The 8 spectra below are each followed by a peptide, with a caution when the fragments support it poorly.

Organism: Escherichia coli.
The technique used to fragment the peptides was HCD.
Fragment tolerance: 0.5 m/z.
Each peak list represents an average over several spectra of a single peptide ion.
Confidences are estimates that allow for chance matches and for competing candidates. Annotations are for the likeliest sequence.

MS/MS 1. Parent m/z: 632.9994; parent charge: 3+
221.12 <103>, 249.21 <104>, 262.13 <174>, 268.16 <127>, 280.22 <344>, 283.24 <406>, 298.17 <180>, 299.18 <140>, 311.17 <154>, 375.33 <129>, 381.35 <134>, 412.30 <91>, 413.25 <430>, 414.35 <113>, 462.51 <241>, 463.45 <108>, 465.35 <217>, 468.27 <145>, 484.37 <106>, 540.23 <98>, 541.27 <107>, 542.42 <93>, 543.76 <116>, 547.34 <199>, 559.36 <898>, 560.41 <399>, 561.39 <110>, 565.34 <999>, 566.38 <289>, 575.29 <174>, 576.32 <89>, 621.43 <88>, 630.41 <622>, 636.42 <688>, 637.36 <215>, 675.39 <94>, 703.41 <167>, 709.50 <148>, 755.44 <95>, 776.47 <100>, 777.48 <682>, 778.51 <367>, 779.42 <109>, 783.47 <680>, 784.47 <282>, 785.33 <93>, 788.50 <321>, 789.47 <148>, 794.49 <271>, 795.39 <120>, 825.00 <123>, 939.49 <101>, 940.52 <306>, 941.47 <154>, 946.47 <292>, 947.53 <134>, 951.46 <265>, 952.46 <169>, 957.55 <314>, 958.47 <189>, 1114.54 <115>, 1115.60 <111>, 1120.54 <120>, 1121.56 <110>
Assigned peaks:
262.13,y2+ +DK
381.35,y3+ +L(+6)
468.27,y4+ +S
565.34,y5+ +P
283.24,y5++
636.42,y6+ +A
783.47,y7+ +F
946.47,y8+ +Y
825.00,y15++
249.21,b2+ +FT
788.50,b8+
951.46,b9+ +Y
1114.54,b10+ +Y
547.34,y5-H2O+
221.12,a2+
703.41,a7+ or y13-H2O++
566.38,y5+ iso1
637.36,y6+ iso1
784.47,y7+ iso1
789.47,b8+ iso1
947.53,y8+ iso1
952.46,b9+ iso1
Ranking:
  FTKPVTGGYYFAPSL(+6)DK (0.99)
Molecular formula: C85[13C]6H131N19O25; Theoretical neutral mass: 1895.9765 Da; Bonds covered: 9 of 16; Protein match: Dye-decolorizing peroxidase YfeX (yfeX, P76536); Order taken from the database: F1-T2, K3-G8, D16-K17

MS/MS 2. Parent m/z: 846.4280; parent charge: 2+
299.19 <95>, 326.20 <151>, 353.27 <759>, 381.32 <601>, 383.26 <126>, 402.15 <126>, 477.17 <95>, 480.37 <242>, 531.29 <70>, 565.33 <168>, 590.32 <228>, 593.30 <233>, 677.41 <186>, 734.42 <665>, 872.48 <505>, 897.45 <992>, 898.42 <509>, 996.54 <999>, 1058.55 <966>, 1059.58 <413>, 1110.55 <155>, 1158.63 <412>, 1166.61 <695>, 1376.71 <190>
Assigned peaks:
590.32,y6+
677.41,y7+ +S
734.42,y8+ +G
897.45,y9+ +Y
996.54,y10+ +V
1166.61,y12+ +GI
1376.71,y14+ +PL
299.19,b3-NH3+
565.33,b6-H2O+
898.42,y9+ iso1
Ranking:
  N(deam)EAPLGIVYGSDAVASK (0.90)
Molecular formula: C74H118N18O27; Theoretical neutral mass: 1690.8414 Da; Bonds covered: 7 of 16; Protein match: Molybdate-binding protein ModA (modA, P37329); Order taken from the database: N1-A3, P4-L5, G6-I7, D12-K17

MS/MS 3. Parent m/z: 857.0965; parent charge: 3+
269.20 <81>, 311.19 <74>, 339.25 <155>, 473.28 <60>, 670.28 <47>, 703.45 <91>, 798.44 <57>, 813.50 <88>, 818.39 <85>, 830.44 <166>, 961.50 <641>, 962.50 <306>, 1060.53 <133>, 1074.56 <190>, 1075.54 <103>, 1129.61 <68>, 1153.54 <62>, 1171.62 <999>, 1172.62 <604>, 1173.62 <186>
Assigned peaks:
703.45,y6+
961.50,y9+ +GSN
1074.56,y10+ +I
1171.62,y11+ +P
830.44,b8+
1060.53,b10+ +VM
1153.54,y11-H2O+
670.28,b6-H2O+
1129.61,a11+
962.50,y9+ iso1
1075.54,y10+ iso1
1172.62,y11+ iso1
Ranking:
  LEEVGC(cam)AAVMPLGAPIGSNQGLETR (0.90)
Molecular formula: C108H181N31O37S2; Theoretical neutral mass: 2568.2676 Da; Bonds covered: 6 of 24; Protein match: Thiazole synthase (thiG, P30139); Order taken from the database: L1-A8, V9-M10, P11-A14, G17-N19, Q20-R25

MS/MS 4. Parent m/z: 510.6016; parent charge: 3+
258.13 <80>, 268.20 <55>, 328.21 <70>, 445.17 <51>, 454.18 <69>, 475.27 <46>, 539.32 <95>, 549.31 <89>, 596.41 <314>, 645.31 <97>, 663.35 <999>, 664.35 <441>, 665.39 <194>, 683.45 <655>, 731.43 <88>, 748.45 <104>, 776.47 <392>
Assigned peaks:
539.32,y5+
596.41,y6+ +G
683.45,y7+ +S
663.35,b6+
776.47,b7+ +L
475.27,b4-H2O+
645.31,b6-H2O+
748.45,a7+
664.35,b6+ iso1
Ranking:
  HEPELGLASGTDGL(+6)K (0.90)
Molecular formula: C59[13C]6H106N18O24; Theoretical neutral mass: 1528.7829 Da; Bonds covered: 5 of 14; Protein match: Ribosomal protein uL3 glutamine methyltransferase (prmB, P39199); Order taken from the database: H1-G6, T11-K15

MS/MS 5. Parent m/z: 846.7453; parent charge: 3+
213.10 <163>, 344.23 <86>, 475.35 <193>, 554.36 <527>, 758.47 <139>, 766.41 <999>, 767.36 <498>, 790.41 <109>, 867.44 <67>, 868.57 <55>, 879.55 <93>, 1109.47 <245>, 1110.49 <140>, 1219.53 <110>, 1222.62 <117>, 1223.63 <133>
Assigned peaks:
554.36,y4+
766.41,y6+ +PN(deam)
879.55,y7+ +L
1222.62,y10+ +LET
1109.47,y9+ or b20++
767.36,y6+ iso1
Ranking:
  AKEDNIEMQGTVLETLPN(deam)TMFR (0.60)

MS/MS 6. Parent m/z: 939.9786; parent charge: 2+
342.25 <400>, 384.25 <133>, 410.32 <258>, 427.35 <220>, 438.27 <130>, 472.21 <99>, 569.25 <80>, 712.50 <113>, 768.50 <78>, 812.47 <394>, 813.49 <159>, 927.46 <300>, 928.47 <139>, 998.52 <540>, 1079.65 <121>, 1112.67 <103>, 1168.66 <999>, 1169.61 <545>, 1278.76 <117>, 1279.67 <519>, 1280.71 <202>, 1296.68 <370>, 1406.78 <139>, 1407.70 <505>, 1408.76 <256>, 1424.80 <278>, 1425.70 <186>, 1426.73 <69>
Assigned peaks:
812.47,y7+
927.46,y8+ +D
998.52,y9+ +A
1168.66,y11+ +GL
1296.68,y12+ +Q
1424.80,y13+ +Q
342.25,b4+
768.50,b8+
1278.76,y12-H2O+
1279.67,y12-NH3+
1406.78,y13-H2O+
1407.70,y13-NH3+
438.27,b5-NH3+
427.35,a5+
813.49,y7+ iso1
928.47,y8+ iso1
1169.61,y11+ iso1
1280.71,y12-NH3+ iso1
1408.76,y13-NH3+ iso1
1425.70,y13+ iso1
Ranking:
  AAAQLQQGLADTSDENL(+6)K (0.90)
Molecular formula: C71[13C]6H129N23O31; Theoretical neutral mass: 1877.9426 Da; Bonds covered: 8 of 17; Protein match: Ancillary SecYEG translocon subunit (yfgM, P76576); Order taken from the database: A1-Q4, T12-K18

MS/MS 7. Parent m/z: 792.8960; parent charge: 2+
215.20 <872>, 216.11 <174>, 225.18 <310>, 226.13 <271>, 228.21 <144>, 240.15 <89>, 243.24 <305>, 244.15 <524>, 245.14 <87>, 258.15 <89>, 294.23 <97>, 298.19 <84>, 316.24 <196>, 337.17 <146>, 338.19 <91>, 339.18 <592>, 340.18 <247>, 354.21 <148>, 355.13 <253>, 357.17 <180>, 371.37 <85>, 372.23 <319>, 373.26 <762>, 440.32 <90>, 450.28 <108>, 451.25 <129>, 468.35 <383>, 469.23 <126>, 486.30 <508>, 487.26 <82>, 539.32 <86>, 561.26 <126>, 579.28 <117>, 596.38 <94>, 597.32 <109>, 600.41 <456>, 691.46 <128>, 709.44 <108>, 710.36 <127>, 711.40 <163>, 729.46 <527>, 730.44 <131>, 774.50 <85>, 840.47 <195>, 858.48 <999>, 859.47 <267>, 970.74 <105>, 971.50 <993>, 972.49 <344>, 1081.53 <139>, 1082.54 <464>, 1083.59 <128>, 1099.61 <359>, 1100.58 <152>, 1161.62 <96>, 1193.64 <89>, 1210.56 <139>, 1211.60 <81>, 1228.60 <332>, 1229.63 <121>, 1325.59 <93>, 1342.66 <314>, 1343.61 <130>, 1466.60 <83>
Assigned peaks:
600.41,y5+
729.46,y6+ +E
858.48,y7+ +E
971.50,y8+ +L
1099.61,y9+ +Q
1228.60,y10+ +E
1342.66,y11+ +N
243.24,b2+ +EL
357.17,b3+ +N
468.35,y4-H2O+
711.40,y6-H2O+
840.47,y7-H2O+
225.18,b2-H2O+
339.18,b3-H2O+
596.38,b5-H2O+
597.32,b5-NH3+
709.44,b6-H2O+
710.36,b6-NH3+
1081.53,b9-H2O+
215.20,a2+
486.30,y4+ or b4+
1082.54,b9-NH3+ or y9-NH3+
730.44,y6+ iso1
859.47,y7+ iso1
972.49,y8+ iso1
1100.58,y9+ iso1
1229.63,y10+ iso1
1343.61,y11+ iso1
Ranking:
  ELNEQLEENL(+6)GYK (0.99)
Molecular formula: C62[13C]6H107N17O26; Theoretical neutral mass: 1583.7774 Da; Bonds covered: 7 of 12; Protein match: Phosphoenolpyruvate carboxylase (ppc, P00864); Order taken from the database: E1-L2, N9-K13

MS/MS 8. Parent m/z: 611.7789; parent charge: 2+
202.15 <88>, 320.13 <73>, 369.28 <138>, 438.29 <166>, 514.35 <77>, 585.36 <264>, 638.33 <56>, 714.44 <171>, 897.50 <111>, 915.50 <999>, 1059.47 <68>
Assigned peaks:
438.29,y4+
585.36,y5+ +F
714.44,y6+ +E
915.50,y8+ +NS
638.33,b5+
897.50,y8-H2O+
1059.47,b9-NH3+
Ranking:
  FC(cam)NSEFGDL(+6)K (0.90)
Molecular formula: C47[13C]6H77N13O18S; Theoretical neutral mass: 1221.5432 Da; Bonds covered: 4 of 9; Protein match: UPF0502 protein YceH (yceH, P29217); Order taken from the database: F1-C2, N3-S4, G7-K10